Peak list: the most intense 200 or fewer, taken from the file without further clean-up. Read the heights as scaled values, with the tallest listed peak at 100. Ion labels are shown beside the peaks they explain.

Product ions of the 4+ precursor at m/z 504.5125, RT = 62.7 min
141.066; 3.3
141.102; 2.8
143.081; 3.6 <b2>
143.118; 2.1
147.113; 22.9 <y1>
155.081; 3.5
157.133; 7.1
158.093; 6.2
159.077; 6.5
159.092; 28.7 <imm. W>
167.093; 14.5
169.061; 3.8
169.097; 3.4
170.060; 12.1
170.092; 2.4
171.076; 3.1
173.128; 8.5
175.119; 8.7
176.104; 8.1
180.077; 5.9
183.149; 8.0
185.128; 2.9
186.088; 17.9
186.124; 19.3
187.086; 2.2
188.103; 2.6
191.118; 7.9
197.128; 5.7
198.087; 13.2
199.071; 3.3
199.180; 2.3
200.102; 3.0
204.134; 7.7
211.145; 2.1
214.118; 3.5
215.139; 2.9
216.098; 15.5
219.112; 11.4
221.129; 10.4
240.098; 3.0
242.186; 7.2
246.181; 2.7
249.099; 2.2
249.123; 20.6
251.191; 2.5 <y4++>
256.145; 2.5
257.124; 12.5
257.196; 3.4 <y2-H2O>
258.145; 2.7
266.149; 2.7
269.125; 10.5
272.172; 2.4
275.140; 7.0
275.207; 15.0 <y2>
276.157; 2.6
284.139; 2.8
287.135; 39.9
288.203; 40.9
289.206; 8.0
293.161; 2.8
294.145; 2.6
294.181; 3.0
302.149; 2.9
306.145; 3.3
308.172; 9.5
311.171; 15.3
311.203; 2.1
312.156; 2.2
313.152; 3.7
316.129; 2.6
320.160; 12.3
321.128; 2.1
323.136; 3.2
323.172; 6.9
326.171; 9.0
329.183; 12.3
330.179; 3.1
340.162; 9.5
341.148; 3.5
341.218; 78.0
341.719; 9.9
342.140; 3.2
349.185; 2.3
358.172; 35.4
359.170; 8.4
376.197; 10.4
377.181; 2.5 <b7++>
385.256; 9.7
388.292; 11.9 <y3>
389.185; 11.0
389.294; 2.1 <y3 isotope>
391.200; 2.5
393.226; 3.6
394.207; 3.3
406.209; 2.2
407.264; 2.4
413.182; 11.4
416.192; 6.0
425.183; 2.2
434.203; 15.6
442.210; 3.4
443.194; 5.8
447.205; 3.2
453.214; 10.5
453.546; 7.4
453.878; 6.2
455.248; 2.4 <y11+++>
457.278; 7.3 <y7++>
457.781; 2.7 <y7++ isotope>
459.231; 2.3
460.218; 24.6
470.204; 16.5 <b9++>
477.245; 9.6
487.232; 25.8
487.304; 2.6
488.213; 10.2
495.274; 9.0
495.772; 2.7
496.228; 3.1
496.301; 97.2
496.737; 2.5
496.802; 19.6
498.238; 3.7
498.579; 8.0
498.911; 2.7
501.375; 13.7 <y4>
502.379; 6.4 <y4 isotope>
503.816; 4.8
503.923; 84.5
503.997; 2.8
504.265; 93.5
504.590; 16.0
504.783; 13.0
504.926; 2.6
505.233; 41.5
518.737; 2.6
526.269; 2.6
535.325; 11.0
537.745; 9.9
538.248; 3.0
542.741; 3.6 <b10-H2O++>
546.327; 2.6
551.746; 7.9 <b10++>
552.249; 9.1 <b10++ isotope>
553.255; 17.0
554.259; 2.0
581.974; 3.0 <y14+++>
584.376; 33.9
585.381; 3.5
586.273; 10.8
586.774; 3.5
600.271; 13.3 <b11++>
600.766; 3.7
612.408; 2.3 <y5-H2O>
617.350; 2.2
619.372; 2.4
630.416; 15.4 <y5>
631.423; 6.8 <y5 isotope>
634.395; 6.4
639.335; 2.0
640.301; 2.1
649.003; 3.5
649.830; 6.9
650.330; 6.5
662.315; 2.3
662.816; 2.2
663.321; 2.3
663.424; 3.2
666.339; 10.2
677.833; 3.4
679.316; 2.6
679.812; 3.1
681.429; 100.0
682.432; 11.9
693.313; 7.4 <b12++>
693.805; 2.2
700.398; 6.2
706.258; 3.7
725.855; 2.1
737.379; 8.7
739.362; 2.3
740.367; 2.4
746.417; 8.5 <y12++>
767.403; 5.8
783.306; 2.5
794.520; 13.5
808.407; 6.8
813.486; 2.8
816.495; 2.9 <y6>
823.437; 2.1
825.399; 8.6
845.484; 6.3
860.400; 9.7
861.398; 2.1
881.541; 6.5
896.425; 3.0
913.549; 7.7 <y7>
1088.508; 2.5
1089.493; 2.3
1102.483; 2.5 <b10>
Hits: {"AAEHDKTGEYPWEIIKK": "90%"}
Mods: none
Calculated mass: 2014.0160 Da
Precursor error: +2.4 ppm
Bond coverage: 13 of 16
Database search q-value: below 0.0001
Source protein: Medium-chain specific acyl-CoA dehydrogenase, mitochondrial (NEMVEDRAFT_v1g125111, A7SNP7)
Location: 33-49
Observed mass: 2014.021 Da
Probably mixed in: QSLPPGLAVK [z=2] - b2 216.098, y2 246.181, b3 329.183, y6 584.376, y7 681.429, y9 881.541

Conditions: This one is from Nematostella vectensis. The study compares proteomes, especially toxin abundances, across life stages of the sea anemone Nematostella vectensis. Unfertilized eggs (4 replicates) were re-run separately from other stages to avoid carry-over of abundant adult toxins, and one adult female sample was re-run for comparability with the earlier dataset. The protease used was trypsin. Acquisition: HCD on Q Exactive.